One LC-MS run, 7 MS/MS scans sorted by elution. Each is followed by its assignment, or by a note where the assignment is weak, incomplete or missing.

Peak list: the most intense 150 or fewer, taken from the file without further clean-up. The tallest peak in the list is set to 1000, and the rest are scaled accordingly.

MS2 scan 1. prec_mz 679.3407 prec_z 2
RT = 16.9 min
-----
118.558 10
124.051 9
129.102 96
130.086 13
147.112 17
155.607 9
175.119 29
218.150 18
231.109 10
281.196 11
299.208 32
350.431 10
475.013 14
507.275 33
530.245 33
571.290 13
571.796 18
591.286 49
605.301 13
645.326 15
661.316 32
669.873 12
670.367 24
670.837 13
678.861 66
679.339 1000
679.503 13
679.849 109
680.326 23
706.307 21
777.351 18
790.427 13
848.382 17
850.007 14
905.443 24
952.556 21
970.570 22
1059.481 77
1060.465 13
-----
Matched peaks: 175.12 -> y1; 591.29 -> y6; 706.31 -> y7; 777.35 -> y8; 848.38 -> y9; 1059.48 -> y11; 530.25 -> y11^2+; 299.21 -> b3; 281.20 -> b3-H2O; 670.84 -> precursor-NH3^2+
Plausible peptides:
1. KGLPNAAN(deam)GGSSQR: 0.90
PTMs: deamidation on N8 | Formula: C54H92N20O21 | Precursor error: -5.7 ppm | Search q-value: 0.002 | Observed mass: 1356.667 Da

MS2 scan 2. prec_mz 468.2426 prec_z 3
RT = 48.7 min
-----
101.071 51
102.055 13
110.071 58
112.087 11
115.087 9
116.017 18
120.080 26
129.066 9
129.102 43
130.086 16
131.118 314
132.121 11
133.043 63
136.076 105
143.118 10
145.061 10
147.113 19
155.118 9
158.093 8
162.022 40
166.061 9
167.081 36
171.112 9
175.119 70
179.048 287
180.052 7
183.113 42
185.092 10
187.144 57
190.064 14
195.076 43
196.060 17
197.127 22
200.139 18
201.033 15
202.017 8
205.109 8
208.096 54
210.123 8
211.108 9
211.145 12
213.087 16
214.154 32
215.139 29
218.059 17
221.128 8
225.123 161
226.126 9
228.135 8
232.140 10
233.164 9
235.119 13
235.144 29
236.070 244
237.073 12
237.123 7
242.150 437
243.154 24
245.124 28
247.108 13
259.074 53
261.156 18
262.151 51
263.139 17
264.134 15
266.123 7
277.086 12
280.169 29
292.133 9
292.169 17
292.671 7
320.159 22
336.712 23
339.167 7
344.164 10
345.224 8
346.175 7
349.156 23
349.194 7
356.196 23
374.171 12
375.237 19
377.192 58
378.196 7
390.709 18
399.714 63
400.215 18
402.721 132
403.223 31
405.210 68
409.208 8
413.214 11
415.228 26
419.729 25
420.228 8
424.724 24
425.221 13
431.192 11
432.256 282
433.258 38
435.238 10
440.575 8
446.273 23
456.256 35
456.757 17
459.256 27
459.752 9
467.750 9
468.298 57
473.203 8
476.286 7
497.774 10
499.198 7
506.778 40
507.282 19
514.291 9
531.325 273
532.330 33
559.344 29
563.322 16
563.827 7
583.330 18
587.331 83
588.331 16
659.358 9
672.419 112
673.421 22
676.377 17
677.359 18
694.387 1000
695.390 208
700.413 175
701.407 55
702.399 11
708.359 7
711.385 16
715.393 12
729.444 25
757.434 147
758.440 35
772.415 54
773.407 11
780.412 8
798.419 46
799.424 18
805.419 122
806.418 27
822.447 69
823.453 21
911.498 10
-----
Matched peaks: 175.12 -> y1; 232.14 -> y2; 345.22 -> y3; 446.27 -> y4; 583.33 -> y5; 292.17 -> y5^2+; 711.39 -> y7; 356.20 -> y7^2+; 798.42 -> y8; 399.71 -> y8^2+; 911.50 -> y9; 456.26 -> y9^2+; 506.78 -> y10^2+; 563.32 -> y11^2+; 277.09 -> b2; 158.09 -> y1-NH3; 780.41 -> y8-H2O; 390.71 -> y8-H2O^2+; 497.77 -> y10-H2O^2+; 213.09 -> b2-CH4SO; 259.07 -> b2-H2O; 473.20 -> b4-H2O; 102.06 -> a1; 110.07 -> H immonium; 112.09 -> R-NH3 immonium; 292.67 -> y5^2+ isotope; 400.22 -> y8^2+ isotope; 456.76 -> y9^2+ isotope; 507.28 -> y10^2+ isotope; 563.83 -> y11^2+ isotope; 799.42 -> y8 isotope
Plausible peptides:
1. EM(ox)ITLSGAHTIGR isolated at M+1: 0.90
PTMs: oxidation on M2 | Formula: C58H100N18O20S | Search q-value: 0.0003 | Observed mass: 1401.706 Da (M+1 peak)

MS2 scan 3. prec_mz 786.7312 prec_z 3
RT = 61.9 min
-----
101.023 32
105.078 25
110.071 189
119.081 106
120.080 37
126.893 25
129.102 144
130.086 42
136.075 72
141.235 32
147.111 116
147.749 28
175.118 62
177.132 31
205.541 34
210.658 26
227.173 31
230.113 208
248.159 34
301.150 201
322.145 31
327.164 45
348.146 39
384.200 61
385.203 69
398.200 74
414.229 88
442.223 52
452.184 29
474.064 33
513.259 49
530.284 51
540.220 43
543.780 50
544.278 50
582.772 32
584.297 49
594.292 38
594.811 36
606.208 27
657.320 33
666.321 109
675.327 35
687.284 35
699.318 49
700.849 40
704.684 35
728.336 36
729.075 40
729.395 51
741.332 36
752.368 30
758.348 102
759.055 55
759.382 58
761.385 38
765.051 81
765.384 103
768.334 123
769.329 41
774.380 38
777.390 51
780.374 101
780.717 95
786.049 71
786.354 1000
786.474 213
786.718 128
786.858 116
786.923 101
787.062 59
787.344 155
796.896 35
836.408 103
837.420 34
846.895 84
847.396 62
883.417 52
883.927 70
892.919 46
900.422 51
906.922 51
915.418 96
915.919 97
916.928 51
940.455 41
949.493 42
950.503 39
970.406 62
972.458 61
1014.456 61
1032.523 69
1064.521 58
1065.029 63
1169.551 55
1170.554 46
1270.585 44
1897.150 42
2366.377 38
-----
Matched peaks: 147.11 -> y1; 248.16 -> y2; 666.32 -> y6; 513.26 -> y9^2+; 1169.55 -> y11; 1270.59 -> y12; 846.90 -> y16^2+; 915.42 -> y17^2+; 230.11 -> b2; 301.15 -> b3; 414.23 -> b4; 836.41 -> b8; 949.49 -> b9; 543.78 -> b10^2+; 594.29 -> b11^2+; 129.10 -> y1-H2O; 130.09 -> y1-NH3; 752.37 -> y14-NH3^2+; 906.92 -> y17-NH3^2+; 657.32 -> b13-H2O^2+; 780.37 -> precursor-NH3^3+; 786.05 -> precursor^3+; 110.07 -> H immonium; 544.28 -> b10^2+ isotope; 847.40 -> y16^2+ isotope; 915.92 -> y17^2+ isotope; 950.50 -> b9 isotope; 1170.55 -> y11 isotope
Plausible peptides:
1. TQALLHGDLHTGSIM(ox)VTETSTK isolated at M+2: 0.99
PTMs: oxidation on M15 | Formula: C99H166N28O36S | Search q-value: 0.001 | Observed mass: 2357.172 Da (M+2 peak)

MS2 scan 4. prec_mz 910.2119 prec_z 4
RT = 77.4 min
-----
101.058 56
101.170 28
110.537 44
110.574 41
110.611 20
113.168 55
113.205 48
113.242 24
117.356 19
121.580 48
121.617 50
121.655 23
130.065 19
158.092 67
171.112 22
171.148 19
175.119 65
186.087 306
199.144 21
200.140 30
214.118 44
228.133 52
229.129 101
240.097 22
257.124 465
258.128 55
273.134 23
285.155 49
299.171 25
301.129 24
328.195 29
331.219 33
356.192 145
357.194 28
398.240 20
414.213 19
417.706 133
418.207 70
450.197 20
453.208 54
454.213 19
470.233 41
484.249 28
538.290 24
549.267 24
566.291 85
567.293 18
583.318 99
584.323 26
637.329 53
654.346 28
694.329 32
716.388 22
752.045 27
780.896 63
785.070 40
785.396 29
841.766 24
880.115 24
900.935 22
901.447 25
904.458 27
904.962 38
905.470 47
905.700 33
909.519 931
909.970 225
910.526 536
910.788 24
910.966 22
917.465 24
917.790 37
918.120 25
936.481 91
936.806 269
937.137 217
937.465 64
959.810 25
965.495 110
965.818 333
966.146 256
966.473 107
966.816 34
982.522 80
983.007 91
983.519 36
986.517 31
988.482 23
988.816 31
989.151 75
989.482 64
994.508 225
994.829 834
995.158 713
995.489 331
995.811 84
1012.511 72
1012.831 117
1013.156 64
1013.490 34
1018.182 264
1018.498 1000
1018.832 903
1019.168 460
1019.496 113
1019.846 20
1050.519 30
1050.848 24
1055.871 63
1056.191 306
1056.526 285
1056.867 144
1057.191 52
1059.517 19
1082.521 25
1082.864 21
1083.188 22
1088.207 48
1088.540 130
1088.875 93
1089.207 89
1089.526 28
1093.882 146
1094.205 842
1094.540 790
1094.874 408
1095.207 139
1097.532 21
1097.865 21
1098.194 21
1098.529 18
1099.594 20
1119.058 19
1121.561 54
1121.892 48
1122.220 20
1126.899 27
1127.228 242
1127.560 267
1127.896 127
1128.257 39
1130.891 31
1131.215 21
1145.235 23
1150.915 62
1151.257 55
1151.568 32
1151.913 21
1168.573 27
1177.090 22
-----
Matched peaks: 175.12 -> y1; 331.22 -> y2; 417.71 -> y7^2+; 694.33 -> y12^2+; 904.46 -> y16^2+; 982.52 -> y17^2+; 917.47 -> y25^3+; 936.48 -> y26^3+; 965.50 -> y27^3+; 994.51 -> y28^3+; 1018.18 -> y29^3+; 1055.87 -> y30^3+; 1093.88 -> y31^3+; 1126.90 -> y32^3+; 186.09 -> b2; 257.12 -> b3; 356.19 -> b4; 470.23 -> b5; 583.32 -> b6; 654.35 -> b7; 240.10 -> b3-NH3; 453.21 -> b5-NH3; 566.29 -> b6-NH3; 637.33 -> b7-NH3; 1059.52 -> b22-NH3^2+; 158.09 -> a2; 229.13 -> a3; 328.20 -> a4; 904.96 -> precursor-H2O^4+; 285.16 -> int(AVN); 299.17 -> int(NLA); 398.24 -> int(AVNL); 258.13 -> b3 isotope; 357.19 -> b4 isotope; 418.21 -> y7^2+ isotope; 454.21 -> b5-NH3 isotope; 567.29 -> b6-NH3 isotope; 584.32 -> b6 isotope; 1127.23 -> y32^3+ isotope; 1127.56 -> y32^3+ 2nd isotope; 1127.90 -> y32^3+ 3rd isotope
Plausible peptides:
1. NAAVNLASSGNNAVVSSDRPPLLPLNNDASSEERR isolated at M+3: 0.75
2. NAAVNLASSGNNAVVSSDRPPLLPLNN(deam)DASSEERR isolated at M+2: 0.05
Observed mass: 3636.818 Da (M+3 peak)

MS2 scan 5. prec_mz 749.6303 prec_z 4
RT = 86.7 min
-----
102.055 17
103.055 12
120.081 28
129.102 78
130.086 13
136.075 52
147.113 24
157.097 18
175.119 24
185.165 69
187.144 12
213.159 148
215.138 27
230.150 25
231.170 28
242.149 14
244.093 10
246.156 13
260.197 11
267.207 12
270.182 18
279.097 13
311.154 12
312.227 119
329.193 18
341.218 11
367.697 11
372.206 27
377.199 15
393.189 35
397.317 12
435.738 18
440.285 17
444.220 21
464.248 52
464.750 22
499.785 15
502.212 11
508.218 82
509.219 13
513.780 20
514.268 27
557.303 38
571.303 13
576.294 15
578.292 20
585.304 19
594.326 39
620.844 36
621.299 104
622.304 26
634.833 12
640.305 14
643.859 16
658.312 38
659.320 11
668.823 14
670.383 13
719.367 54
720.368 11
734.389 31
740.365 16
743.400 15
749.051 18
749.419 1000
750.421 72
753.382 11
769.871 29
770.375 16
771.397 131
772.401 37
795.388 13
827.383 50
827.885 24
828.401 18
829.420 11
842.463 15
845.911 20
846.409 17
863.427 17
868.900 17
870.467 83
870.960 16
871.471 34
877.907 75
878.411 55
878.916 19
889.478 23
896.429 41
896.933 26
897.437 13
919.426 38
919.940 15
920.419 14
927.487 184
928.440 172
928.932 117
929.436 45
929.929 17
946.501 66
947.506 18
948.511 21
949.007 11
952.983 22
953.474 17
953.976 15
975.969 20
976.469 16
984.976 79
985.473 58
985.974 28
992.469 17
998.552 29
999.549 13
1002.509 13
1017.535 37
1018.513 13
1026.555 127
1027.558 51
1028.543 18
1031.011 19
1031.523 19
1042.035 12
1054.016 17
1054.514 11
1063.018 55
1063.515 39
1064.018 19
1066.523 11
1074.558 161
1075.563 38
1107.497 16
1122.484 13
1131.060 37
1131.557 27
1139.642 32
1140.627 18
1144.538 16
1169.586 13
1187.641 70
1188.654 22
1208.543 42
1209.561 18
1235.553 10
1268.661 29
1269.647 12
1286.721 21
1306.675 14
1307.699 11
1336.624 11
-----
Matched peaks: 175.12 -> y1; 246.16 -> y2; 393.19 -> y3; 508.22 -> y4; 621.30 -> y5; 311.15 -> y5^2+; 734.39 -> y6; 367.70 -> y6^2+; 863.43 -> y7; 992.47 -> y8; 1107.50 -> y9; 1208.54 -> y10; 668.82 -> y11^2+; 769.87 -> y13^2+; 827.38 -> y14^2+; 877.91 -> y15^2+; 928.44 -> y16^2+; 984.98 -> y17^2+; 1063.02 -> y19^2+; 658.31 -> b6; 771.40 -> b7; 870.47 -> b8; 435.74 -> b8^2+; 927.49 -> b9; 464.25 -> b9^2+; 1026.56 -> b10; 513.78 -> b10^2+; 1139.64 -> b11; 620.84 -> b12^2+; 1131.06 -> b21^2+; 329.19 -> y3-CH4SO; 444.22 -> y4-CH4SO; 557.30 -> y5-CH4SO; 670.38 -> y6-CH4SO; 1144.54 -> y10-CH4SO; 795.39 -> y14-CH4SO^2+; 845.91 -> y15-CH4SO^2+; 868.90 -> y15-H2O^2+; 896.43 -> y16-CH4SO^2+; 919.43 -> y16-H2O^2+; 975.97 -> y17-H2O^2+; 1054.02 -> y19-H2O^2+; 640.31 -> b6-H2O; 753.38 -> b7-H2O; 377.20 -> b7-H2O^2+; 743.40 -> a7; 129.10 -> int(VG-CO); 157.10 -> int(VG); 185.17 -> int(LV-CO); 187.14 -> int(LT-CO); 213.16 -> int(LV); 215.14 -> int(LT); 230.15 -> int(TK); 270.18 -> int(LVG); 102.06 -> E immonium; 464.75 -> b9^2+ isotope; 509.22 -> y4 isotope; 622.30 -> y5 isotope; 659.32 -> b6 isotope; 770.38 -> y13^2+ isotope; 772.40 -> b7 isotope; 827.89 -> y14^2+ isotope; 846.41 -> y15-CH4SO^2+ isotope; 871.47 -> b8 isotope; 878.41 -> y15^2+ isotope; 878.92 -> y15^2+ 2nd isotope; 896.93 -> y16-CH4SO^2+ isotope; 897.44 -> y16-CH4SO^2+ 2nd isotope; 976.47 -> y17-H2O^2+ isotope; 985.47 -> y17^2+ isotope; 985.97 -> y17^2+ 2nd isotope; 1027.56 -> b10 isotope; 1054.51 -> y19-H2O^2+ isotope; 1063.52 -> y19^2+ isotope; 1064.02 -> y19^2+ 2nd isotope; 1131.56 -> b21^2+ isotope
Plausible peptides:
1. LREDGSLVGVLTTDTTKTDEEILDM(ox)AR isolated at M+1: 0.99
PTMs: oxidation on M25 | Formula: C124H212N34O49S | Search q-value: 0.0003 | Observed mass: 2994.492 Da (M+1 peak)

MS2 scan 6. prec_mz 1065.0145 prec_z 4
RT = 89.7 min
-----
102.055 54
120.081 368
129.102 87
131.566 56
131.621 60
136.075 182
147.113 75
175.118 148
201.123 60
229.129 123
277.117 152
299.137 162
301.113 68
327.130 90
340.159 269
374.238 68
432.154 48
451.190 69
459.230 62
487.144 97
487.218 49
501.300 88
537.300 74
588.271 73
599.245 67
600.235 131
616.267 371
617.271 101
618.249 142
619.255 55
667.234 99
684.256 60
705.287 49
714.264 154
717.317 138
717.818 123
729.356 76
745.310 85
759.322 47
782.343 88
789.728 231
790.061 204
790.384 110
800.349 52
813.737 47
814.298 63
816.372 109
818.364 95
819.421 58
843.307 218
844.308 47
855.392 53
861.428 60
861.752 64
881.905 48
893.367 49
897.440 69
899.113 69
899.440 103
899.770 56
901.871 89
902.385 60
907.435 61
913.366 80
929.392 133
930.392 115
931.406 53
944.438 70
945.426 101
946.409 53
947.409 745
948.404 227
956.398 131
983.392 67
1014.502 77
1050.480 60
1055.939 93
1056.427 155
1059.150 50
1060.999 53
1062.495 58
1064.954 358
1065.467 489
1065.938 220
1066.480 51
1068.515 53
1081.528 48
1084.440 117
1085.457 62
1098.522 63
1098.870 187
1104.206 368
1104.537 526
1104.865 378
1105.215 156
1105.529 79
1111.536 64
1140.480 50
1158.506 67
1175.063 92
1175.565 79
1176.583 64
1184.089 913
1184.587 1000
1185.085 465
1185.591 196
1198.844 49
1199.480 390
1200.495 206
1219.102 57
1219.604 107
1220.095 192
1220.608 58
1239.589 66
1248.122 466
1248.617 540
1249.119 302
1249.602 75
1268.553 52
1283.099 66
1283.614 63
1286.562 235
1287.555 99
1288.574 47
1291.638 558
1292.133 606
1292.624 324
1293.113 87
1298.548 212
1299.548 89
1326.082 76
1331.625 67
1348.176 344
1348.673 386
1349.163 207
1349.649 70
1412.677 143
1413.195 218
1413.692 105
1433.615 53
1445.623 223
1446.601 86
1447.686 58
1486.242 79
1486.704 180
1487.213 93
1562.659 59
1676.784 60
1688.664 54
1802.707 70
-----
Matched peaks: 147.11 -> y1; 374.24 -> y3; 537.30 -> y4; 1447.69 -> y12; 1676.78 -> y14; 907.44 -> y15^2+; 1014.50 -> y17^2+; 1184.09 -> y20^2+; 789.73 -> y20^3+; 1219.60 -> y21^2+; 1248.12 -> y22^2+; 1291.64 -> y23^2+; 861.43 -> y23^3+; 1348.18 -> y24^2+; 899.11 -> y24^3+; 1412.68 -> y25^2+; 1486.24 -> y26^2+; 1104.21 -> y30^3+; 432.15 -> b4; 618.25 -> b6; 705.29 -> b7; 818.36 -> b8; 947.41 -> b9; 1158.51 -> b12; 1286.56 -> b13; 1433.62 -> b14; 1562.66 -> b15; 129.10 -> y1-H2O; 1175.06 -> y20-H2O^2+; 1239.59 -> y22-NH3^2+; 600.24 -> b6-H2O; 800.35 -> b8-H2O; 929.39 -> b9-H2O; 1084.44 -> b11-NH3; 1140.48 -> b12-H2O; 1268.55 -> b13-H2O; 201.12 -> int(SL); 277.12 -> int(FE); 301.11 -> int(N(deam)GQ); 340.16 -> int(PGGQ); 616.27 -> int(PGGQFE); 102.06 -> E immonium; 120.08 -> F immonium; 136.08 -> Y immonium; 617.27 -> int(PGGQFE) isotope; 619.26 -> b6 isotope; 790.06 -> y20^3+ isotope; 899.44 -> y24^3+ isotope; 899.77 -> y24^3+ 2nd isotope; 930.39 -> b9-H2O isotope; 948.40 -> b9 isotope; 1104.54 -> y30^3+ isotope; 1104.87 -> y30^3+ 2nd isotope; 1175.57 -> y20-H2O^2+ isotope; 1184.59 -> y20^2+ isotope; 1185.09 -> y20^2+ 2nd isotope; 1185.59 -> y20^2+ 3rd isotope; 1220.10 -> y21^2+ isotope; 1220.61 -> y21^2+ 2nd isotope; 1248.62 -> y22^2+ isotope; 1249.12 -> y22^2+ 2nd isotope; 1287.56 -> b13 isotope; 1292.13 -> y23^2+ isotope; 1292.62 -> y23^2+ 2nd isotope; 1348.67 -> y24^2+ isotope
Plausible peptides:
1. MN(deam)GQSVSLEPGGQFELSGAPLETLHQTC(cam)AEVNSHLYQVK: 0.80
Observed mass: 4256.029 Da

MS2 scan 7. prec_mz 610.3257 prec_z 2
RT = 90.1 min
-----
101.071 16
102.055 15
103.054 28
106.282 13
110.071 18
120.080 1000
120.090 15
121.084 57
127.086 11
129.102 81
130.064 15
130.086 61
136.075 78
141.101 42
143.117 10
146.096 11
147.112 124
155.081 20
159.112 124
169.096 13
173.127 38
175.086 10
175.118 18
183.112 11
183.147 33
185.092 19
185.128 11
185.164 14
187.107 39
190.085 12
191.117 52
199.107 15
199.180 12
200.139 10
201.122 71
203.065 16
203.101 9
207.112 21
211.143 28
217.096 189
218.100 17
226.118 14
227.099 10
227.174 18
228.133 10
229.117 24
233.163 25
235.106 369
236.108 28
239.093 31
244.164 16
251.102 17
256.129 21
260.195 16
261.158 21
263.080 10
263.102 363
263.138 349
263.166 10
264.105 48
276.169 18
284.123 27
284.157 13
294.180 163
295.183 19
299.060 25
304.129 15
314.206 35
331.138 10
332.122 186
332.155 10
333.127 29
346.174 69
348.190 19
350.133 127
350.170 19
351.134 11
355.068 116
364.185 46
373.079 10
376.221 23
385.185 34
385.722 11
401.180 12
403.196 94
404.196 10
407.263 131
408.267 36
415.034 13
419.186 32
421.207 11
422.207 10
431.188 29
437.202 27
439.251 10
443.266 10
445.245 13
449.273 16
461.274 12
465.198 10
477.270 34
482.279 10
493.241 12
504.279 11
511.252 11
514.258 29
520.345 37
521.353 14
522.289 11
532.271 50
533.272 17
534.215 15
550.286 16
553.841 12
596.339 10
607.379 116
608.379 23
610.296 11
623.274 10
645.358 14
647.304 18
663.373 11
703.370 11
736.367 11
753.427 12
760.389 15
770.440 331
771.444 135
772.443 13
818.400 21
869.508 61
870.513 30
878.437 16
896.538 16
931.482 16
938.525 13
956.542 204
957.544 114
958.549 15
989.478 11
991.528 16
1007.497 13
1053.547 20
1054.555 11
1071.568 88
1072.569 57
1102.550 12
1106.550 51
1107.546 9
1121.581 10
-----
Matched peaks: 147.11 -> y1; 294.18 -> y2; 407.26 -> y3; 520.35 -> y4; 607.38 -> y5; 770.44 -> y6; 385.72 -> y6^2+; 869.51 -> y7; 956.54 -> y8; 1071.57 -> y9; 263.10 -> b2; 350.13 -> b3; 129.10 -> y1-H2O; 130.09 -> y1-NH3; 276.17 -> y2-H2O; 938.53 -> y8-H2O; 1053.55 -> y9-H2O; 332.12 -> b3-H2O; 431.19 -> b4-H2O; 235.11 -> a2; 159.11 -> int(SV-CO); 169.10 -> int(SV-H2O); 173.13 -> int(SI-CO); 183.11 -> int(SI-H2O); 187.11 -> int(SV); 199.18 -> int(IL-CO); 201.12 -> int(SI); 203.07 -> int(DS); 227.17 -> int(IL); 233.16 -> int(LF-CO); 251.10 -> int(YS); 261.16 -> int(LF); 263.14 -> int(VY); 314.21 -> int(SIL); 346.17 -> int(YSI-H2O); 350.17 -> int(SVY); 364.19 -> int(YSI); 437.20 -> int(SVYS); 461.27 -> int(SILF); 465.20 -> int(DSVY); 477.27 -> int(YSIL); 120.08 -> F immonium; 136.08 -> Y immonium; 121.08 -> F immonium isotope; 236.11 -> a2 isotope; 264.11 -> b2 isotope; 295.18 -> y2 isotope; 333.13 -> b3-H2O isotope; 351.13 -> b3 isotope; 408.27 -> y3 isotope; 521.35 -> y4 isotope; 608.38 -> y5 isotope; 771.44 -> y6 isotope; 772.44 -> y6 2nd isotope; 870.51 -> y7 isotope; 957.54 -> y8 isotope; 958.55 -> y8 2nd isotope; 1054.56 -> y9-H2O isotope; 1072.57 -> y9 isotope
Plausible peptides:
1. FDSVYSILFK isolated at M+1: 0.99
PTMs: none | Formula: C60H87N11O16 | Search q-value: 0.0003 | Observed mass: 1218.637 Da (M+1 peak)

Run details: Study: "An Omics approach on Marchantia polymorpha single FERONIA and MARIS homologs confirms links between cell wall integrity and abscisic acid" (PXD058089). The sample was sourced from Marchantia polymorpha. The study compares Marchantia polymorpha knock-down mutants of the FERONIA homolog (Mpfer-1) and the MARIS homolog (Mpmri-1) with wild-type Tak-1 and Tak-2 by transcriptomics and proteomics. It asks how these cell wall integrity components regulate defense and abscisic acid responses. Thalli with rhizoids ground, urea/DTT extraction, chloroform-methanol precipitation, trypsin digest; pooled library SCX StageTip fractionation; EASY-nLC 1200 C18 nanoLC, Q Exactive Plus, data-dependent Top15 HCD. Sample conditions: run type: fraction series; material: thallus with rhizoids; pooled conditions: Tak-1, Tak-2, Mpfer-1, Mpmri-1; extract: strong cation exchange fractionation; fraction: SCX fraction 8. Protease for the digest: trypsin. Fragmentation was carried out by HCD, with Q Exactive Plus as the instrument.